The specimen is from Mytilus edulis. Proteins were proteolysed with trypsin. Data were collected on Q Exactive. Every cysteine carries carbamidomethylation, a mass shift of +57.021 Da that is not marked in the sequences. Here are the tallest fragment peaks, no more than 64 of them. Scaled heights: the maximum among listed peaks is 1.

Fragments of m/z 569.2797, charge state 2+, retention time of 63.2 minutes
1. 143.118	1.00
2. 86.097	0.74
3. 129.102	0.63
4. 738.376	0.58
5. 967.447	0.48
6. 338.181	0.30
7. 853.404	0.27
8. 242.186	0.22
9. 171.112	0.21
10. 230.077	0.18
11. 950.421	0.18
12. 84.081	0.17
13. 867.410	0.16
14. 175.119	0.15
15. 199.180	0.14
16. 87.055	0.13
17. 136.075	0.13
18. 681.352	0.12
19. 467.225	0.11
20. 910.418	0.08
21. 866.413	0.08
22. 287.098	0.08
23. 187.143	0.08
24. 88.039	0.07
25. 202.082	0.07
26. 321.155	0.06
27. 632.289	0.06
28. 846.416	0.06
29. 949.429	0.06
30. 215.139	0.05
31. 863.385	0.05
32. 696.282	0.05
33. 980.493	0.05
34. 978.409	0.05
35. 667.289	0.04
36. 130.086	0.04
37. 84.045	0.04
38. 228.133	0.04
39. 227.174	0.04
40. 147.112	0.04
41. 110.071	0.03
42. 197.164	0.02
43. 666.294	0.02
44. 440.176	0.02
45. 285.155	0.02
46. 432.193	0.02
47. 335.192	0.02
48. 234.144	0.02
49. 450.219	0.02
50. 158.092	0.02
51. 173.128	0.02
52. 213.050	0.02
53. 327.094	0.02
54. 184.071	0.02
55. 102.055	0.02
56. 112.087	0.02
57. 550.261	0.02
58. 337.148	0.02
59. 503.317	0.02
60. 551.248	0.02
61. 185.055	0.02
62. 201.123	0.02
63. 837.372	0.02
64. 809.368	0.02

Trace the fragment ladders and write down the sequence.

A precursor at m/z 569.2797 with charge 2+ means a neutral mass of 1136.545 Da.

y-ion series, C-terminus onward, starting at 19.018 (water plus a proton):
y1 175.119: +156.101 = R
y2 338.181: +163.062 = Y
y3 467.225: +129.044 = E
y5 681.352: +214.127 = maybe L/I + T; order not shown
y6 738.376: +57.024 = G
y7 853.404: +115.028 = D
y8 967.447: +114.043 = N
Step from the last y ion to MH+: 170.11 = maybe A + V, or G + L/I; order not shown

Reading from the N-terminal end, the b series starts at a proton (1.007):
b2 171.112: +170.105 = maybe A + V, or G + L/I; order not shown
b3 285.155: +114.043 = N

From these steps alone: <170.105>NDG<214.127>EYR.

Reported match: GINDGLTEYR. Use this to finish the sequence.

GI weighs 170.106, for the gap of 170.105.
LT weighs 214.132, for the gap of 214.127.
Peptide mass: 1136.546 Da (calculated).

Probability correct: 0.99
Labelled peaks:
84.045 → imm. E-H2O
86.097 → imm. L/I
87.055 → imm. N
88.039 → imm. D
102.055 → imm. E
112.087 → imm. R-NH3
136.075 → imm. Y
143.118 → a2
158.092 → y1-NH3
171.112 → b2
175.119 → y1
187.143 → int. LT-CO
202.082 → int. ND-CO
215.139 → int. LT
228.133 → int. IN
230.077 → int. ND
285.155 → b3
287.098 → int. NDG
321.155 → y2-NH3
338.181 → y2
440.176 → b5-NH3
467.225 → y3
550.261 → y4-H2O
551.248 → y4-NH3
681.352 → y5
738.376 → y6
853.404 → y7
949.429 → y8-H2O
950.421 → y8-NH3
967.447 → y8